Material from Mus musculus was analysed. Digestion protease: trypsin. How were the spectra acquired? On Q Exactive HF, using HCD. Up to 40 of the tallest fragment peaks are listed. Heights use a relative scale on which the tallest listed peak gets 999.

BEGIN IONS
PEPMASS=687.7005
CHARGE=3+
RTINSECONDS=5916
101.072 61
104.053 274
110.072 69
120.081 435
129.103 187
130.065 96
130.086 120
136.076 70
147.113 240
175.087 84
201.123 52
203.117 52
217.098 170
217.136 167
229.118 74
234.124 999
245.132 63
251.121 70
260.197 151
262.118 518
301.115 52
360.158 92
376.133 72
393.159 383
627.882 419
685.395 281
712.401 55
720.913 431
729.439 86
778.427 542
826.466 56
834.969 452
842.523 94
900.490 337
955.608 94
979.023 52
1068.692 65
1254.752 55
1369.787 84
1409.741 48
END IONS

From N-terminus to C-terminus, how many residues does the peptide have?
It has 18 residues.

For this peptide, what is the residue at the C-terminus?
Lysine, symbol K.

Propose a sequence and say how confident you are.
1. NFMLDAN[Deamidated]GELLIRNAQLK 99%

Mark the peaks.
234.124 = a2 | 778.427 = y14++ | 262.118 = b2 | 834.969 = y15++ | 120.081 = Imm-F | 720.913 = y13++ | 627.882 = y11++ | 393.159 = b3 | 900.490 = y16++ | 685.395 = y12++ | 104.053 = Imm-M | 147.113 = y1 | 129.103 = y1-H2O | 217.136 = ML-CO internal | 260.197 = y2 | 130.086 = y1-NH3 | 955.608 = y8 | 842.523 = y7 | 360.158 = MLD internal | 729.439 = y6 | 1369.787 = y12 | 229.118 = LD internal | 376.133 = b3-NH3 | 1068.692 = y9 | 245.132 = ML internal | 101.072 = Imm-Q | 1254.752 = y11 | 201.123 = LD-CO internal

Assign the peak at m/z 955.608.
mz=955.608; ion=y8; description=the last 8 residues (LIRNAQLK), charge 1+